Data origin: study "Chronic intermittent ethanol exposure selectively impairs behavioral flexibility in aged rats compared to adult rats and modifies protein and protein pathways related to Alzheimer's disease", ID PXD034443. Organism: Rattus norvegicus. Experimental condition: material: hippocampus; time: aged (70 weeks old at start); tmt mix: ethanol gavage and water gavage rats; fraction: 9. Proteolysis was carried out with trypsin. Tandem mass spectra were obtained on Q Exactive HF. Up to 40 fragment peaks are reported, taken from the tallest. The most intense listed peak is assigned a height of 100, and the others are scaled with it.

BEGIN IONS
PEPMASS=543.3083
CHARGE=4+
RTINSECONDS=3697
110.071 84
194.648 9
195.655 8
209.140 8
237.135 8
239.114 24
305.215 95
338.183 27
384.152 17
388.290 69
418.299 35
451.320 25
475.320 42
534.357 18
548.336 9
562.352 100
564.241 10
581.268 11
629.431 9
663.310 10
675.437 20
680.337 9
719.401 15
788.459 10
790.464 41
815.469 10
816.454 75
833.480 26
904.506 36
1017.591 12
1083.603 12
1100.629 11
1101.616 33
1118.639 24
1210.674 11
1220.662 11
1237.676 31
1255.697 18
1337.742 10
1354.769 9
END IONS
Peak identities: 451.320 y1, 548.336 y2, 719.401 y5, 816.454 y6, 418.299 b1, 475.320 b2, 562.352 b3, 675.437 b4, 790.464 b5, 904.506 b6, 1017.591 b7, 1118.639 b8, 1255.697 b9, 1354.769 b10, 1100.629 b8-18, 1101.616 b8-17, 1237.676 b9-18, 1337.742 b10-17, 534.357 a3, 209.140 internal HV-28, 237.135 internal HV, 239.114 internal TH, 338.183 internal THV, 110.071 imm H, 305.215 tag ion
Match: (+304.21)-IGSLDNITHVPGGGN(-17.03)K(+304.21)
Confidence: 75%
Alternative assignments: none of these (prob. 25%)
Observed mass: 2169.204 Da